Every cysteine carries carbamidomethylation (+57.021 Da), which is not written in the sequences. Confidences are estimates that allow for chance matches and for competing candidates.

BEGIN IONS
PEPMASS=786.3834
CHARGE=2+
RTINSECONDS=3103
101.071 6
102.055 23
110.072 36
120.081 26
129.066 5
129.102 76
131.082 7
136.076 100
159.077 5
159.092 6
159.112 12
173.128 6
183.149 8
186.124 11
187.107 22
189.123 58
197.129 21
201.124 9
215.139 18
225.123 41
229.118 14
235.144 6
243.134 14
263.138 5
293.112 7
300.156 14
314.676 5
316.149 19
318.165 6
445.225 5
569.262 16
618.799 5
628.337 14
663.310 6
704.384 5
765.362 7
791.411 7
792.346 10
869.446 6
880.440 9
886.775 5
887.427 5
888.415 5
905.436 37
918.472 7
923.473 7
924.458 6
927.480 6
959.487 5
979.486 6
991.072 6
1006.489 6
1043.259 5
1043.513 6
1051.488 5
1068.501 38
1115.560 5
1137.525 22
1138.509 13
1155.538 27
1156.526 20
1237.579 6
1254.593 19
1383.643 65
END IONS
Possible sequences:
#1 GKAENYELYSVELG 98%
PTMs: none
Formula: C70H106N16O25
Calculated mass: 1570.7515 Da
Mass error: +0.5 ppm
Bond coverage: 8 of 13
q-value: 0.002
Neutral mass: 1570.752 Da
Annotated peaks: {"immonium E": 102.055, "immonium Y": 136.076, "internal-SV-CO": 159.112, "b2": 186.124, "internal-SV": 187.107, "y2": 189.123, "internal-VE-CO": 201.124, "internal-EL-CO": 215.139, "internal-EL-H2O": 225.123, "internal-VE": 229.118, "internal-EL": 243.134, "internal-YE": 293.112, "y3-H2O": 300.156, "internal-SVE": 316.149, "y3": 318.165, "b10-H2O^2": 569.262, "b11-H2O^2": 618.799, "b6": 663.310, "b7": 792.346, "b8-H2O": 887.427, "b8-NH3": 888.415, "b8": 905.436, "b9": 1068.501, "b10-H2O": 1137.525, "b10-NH3": 1138.509, "b10": 1155.538, "b11-NH3": 1237.579, "b11": 1254.593, "b12": 1383.643}

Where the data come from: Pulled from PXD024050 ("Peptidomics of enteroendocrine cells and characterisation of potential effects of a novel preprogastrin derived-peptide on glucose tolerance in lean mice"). Biological source: Mus musculus. Peptidomics of mouse enteroendocrine cells (FACS-purified NeuroD1/YFP-positive cells), gastrointestinal tissue and primary intestinal culture supernatants to identify novel gut-derived peptides. Designs include regional comparison along the gut, basal versus forskolin/IBMX/glucose-stimulated secretion, and lean versus high fat diet-fed mice. Selected candidate peptides were then tested in vivo for effects on glucose tolerance. The peptides went into the measurement without being digested by a protease. For these measurements the instrument was Q Exactive.